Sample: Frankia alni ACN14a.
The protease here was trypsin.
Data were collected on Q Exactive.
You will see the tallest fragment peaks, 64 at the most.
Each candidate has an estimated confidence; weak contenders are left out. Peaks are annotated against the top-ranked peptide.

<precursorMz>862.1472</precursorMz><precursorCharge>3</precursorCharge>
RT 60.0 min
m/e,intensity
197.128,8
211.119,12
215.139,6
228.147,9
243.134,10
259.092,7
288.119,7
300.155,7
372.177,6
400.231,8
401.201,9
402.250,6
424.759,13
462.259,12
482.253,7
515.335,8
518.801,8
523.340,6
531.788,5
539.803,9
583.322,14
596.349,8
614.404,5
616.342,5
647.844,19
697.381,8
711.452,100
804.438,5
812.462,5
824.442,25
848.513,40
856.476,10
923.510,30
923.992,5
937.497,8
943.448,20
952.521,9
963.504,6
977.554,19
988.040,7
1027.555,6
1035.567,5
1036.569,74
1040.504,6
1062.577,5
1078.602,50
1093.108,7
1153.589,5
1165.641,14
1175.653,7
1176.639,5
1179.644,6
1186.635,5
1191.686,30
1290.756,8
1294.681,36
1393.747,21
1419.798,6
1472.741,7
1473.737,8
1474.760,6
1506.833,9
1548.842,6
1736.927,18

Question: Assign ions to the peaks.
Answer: y3 +LNR at 402.25, y4 +L at 515.34, y5 +V at 614.40, y6 +P at 711.45, y7 +H at 848.51, y7 2+ at 424.76, y8 +E at 977.55, y9 +T at 1078.60, y9 2+ at 539.80, y10 +I at 1191.69, y10 2+ at 596.35, y11 +V at 1290.76, y12 +E at 1419.80, y13 +E at 1548.84, b2 +AR at 228.15, b5 +PVV at 523.34, b7 +WD at 824.44, b8 +V at 923.51, b8 2+ at 462.26, b9 2+ +L at 518.80, b10 +E at 1165.64, b10 2+ at 583.32, b11 +E at 1294.68, b11 2+ at 647.84, b12 +V at 1393.75, b12 2+ at 697.38, b13 +I at 1506.83, b14 2+ +T at 804.44, b15 +E at 1736.93, b16 2+ +H at 937.50, b18 2+ +PV at 1035.57, b2-NH3 at 211.12, precursor-NH3 3+ at 856.48, internal-PV at 197.13, internal-IT at 215.14, internal-LE at 243.13, internal-EE at 259.09, internal-LEE at 372.18

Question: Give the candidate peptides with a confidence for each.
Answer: ARPVVWDVLEEVITEHPVLLNR - almost certain

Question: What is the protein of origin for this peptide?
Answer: DNA-directed RNA polymerase subunit beta' (rpoC, Q0RRS9), residues 479 to 500.

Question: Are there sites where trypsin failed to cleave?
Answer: Zero.

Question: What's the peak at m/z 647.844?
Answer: m/z 647.844 is identified as b11 2+, representing the first 11 residues (ARPVVWDVLEE), charge 2+.